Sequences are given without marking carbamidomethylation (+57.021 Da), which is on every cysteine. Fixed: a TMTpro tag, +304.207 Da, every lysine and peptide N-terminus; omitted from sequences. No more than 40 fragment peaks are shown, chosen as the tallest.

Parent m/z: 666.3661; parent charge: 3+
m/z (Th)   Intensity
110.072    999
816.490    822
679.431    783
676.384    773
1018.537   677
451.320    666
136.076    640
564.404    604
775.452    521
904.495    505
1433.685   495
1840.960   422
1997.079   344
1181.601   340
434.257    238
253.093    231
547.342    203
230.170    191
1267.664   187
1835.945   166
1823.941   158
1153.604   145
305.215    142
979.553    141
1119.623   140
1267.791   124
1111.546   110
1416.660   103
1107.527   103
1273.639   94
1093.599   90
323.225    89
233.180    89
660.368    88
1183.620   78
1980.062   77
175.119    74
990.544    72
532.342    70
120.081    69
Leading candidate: ELEVENYHDIK
ID confidence: 0.99
Calculated mass: 1996.0763 Da; Backbone bonds with an ion: 10 of 10; Source protein: Spectrin beta chain, erythrocytic-like (LOC103067093, A0A9F2WA83); Protein positions: 208-218; Organism: Python bivittatus
Explained peaks: 451.320 is y1+; 564.404 is y2+; 679.431 is y3+; 816.490 is y4+; 979.553 is y5+; 1093.599 is y6+; 434.257 is b1+; 547.342 is b2+; 676.384 is b3+; 775.452 is b4+; 904.495 is b5+; 1018.537 is b6+; 1181.601 is b7+; 1433.685 is b9+; 1416.660 is b9-NH3+; 990.544 is a6+; 1153.604 is a7+; 660.368 is precursor-H2O+++; 1997.079 is precursor+; 253.093 is HD internal; 110.072 is imm H; 136.076 is imm Y; 305.215 is whole tag

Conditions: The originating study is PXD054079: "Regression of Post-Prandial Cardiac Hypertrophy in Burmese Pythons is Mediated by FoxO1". Sample origin: Python bivittatus. Experimental condition: material: heart ventricle tissue; mixed: pooled feeding timepoints (TMT multiplex). The protease here was trypsin. Acquisition instrument: Q Exactive HF-X. The software merged each recognised isotope cluster into one peak at charge 1.